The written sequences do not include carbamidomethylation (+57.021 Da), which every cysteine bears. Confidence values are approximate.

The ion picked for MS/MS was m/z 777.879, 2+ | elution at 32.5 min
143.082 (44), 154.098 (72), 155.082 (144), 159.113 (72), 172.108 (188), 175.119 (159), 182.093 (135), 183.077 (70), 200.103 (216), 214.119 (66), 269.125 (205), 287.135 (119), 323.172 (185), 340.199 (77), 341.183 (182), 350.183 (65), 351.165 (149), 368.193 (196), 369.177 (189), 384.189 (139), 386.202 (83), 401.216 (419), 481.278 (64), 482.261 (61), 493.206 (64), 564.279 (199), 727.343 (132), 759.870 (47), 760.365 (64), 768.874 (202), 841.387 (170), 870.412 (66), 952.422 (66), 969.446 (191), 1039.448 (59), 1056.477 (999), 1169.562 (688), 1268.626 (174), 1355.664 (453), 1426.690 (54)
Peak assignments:
| m/z | ion |
|---|---|
| 172.108 | a2 |
| 175.119 | y1 |
| 182.093 | b2-H2O |
| 183.077 | b2-NH3 |
| 200.103 | b2 |
| 269.125 | b3-H2O |
| 287.135 | b3 |
| 368.193 | b4-H2O |
| 369.177 | b4-NH3 |
| 384.189 | y3-NH3 |
| 386.202 | b4 |
| 401.216 | y3 |
| 481.278 | b5-H2O |
| 482.261 | b5-NH3 |
| 493.206 | int(SQNY) |
| 564.279 | y4 |
| 727.343 | y5 |
| 768.874 | precursor-H2O++ |
| 841.387 | y6 |
| 952.422 | y7-NH3 |
| 969.446 | y7 |
| 1039.448 | y8-NH3 |
| 1056.477 | y8 |
| 1169.562 | y9 |
| 1268.626 | y10 |
| 1355.664 | y11 |
| 1426.690 | y12 |
Rank 1: QASVISQNYYPER
P(correct): 0.99
Runners-up: none close
Modified residues: none
Calculated mass: 1553.7474 Da
Explained intensity: 82%
From protein: CRAL-TRIO domain-containing protein (FUG_LOCUS296808, A0A2H3H1N8)
Order not fixed by the main ion series: P11-E12

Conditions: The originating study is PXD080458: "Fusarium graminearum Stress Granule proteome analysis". Species: Fusarium graminearum. Recorded for this sample: extract: stress granule-enriched fraction. Digestion: trypsin. Spectra from Q Exactive.